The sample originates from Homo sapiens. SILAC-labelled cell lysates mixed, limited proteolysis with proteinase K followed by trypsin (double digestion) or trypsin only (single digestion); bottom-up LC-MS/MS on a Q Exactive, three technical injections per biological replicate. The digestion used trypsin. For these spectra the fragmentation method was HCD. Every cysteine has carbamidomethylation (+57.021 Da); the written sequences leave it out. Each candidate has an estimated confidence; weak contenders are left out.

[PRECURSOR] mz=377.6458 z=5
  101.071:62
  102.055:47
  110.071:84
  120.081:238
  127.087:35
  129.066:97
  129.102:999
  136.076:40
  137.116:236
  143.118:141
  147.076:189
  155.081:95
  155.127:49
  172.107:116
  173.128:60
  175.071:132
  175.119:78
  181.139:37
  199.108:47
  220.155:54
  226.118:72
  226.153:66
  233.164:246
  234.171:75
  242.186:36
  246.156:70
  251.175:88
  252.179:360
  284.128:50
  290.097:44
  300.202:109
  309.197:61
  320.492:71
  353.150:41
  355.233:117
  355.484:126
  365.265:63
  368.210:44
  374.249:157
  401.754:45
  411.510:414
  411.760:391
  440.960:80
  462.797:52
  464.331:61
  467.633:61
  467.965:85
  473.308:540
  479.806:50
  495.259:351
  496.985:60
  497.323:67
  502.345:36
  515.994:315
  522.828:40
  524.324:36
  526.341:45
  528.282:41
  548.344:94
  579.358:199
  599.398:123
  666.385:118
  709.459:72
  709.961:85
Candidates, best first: {"LKPGAPLRPKLNPKKAR": "very high, 99%"}
Modifications: none
Intensity explained: 25%
Protein's organism: Homo sapiens
Observed mass: 1883.193 Da
Assigned peaks:
175.119 → y1
226.118 → internal PGA
242.186 → b2
246.156 → y2
300.202 → y5 2+
374.249 → y3
440.960 → y11 3+
473.308 → y12 3+
496.985 → y13 3+
497.323 → y13 3+ 13C
502.345 → y4
515.994 → y14 3+
526.341 → y9 2+
548.344 → y15 3+
599.398 → y5
709.459 → y12 2+
709.961 → y12 2+ 13C